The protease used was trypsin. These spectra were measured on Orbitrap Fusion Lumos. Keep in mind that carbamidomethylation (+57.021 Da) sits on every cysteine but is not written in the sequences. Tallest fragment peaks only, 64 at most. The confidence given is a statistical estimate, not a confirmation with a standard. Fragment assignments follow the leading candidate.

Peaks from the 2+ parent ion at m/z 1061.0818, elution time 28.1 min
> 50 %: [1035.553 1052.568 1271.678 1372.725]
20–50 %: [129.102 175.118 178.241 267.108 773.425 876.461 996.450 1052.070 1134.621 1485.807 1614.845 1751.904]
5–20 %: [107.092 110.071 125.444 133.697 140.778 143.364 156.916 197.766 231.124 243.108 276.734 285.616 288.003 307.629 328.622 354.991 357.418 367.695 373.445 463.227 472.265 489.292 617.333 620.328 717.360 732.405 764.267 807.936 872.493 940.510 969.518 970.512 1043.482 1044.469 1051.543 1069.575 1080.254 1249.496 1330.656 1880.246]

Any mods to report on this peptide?
No modifications to list.

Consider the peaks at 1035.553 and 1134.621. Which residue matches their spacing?
They sit 99.068 apart, and that matches valine (V) (residue mass 99.068).

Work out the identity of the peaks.
175.118 -> y1+ +R; 617.333 -> y6+; 773.425 -> y8+ +GV; 872.493 -> y9+ +V; 1035.553 -> y10+ +Y; 1134.621 -> y11+ +V; 1271.678 -> y12+ +H; 1372.725 -> y13+ +T; 1485.807 -> y14+ +I; 1614.845 -> y15+ +E; 807.936 -> y15++; 1751.904 -> y16+ +H; 876.461 -> y16++; 940.510 -> y17++ +K; 489.292 -> b4-H2O+; 732.405 -> b6-NH3+; 969.518 -> b8-H2O+; 970.512 -> b8-NH3+; 1069.575 -> b9-NH3+; 1052.070 -> precursor-H2O++; 1052.568 -> precursor-NH3++; 243.108 -> internal GGQ; 267.108 -> internal HE; 110.071 -> immonium H

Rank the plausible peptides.
* QLKHEITHVYVGVGGQSIR: firm, 99%

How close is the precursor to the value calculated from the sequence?
Referenced to the computed m/z of 1061.0818, the error is 0.0 ppm.

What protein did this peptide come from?
Cell division protein FtsA (ftsA, A0A2M8TW97), residues 67 to 85.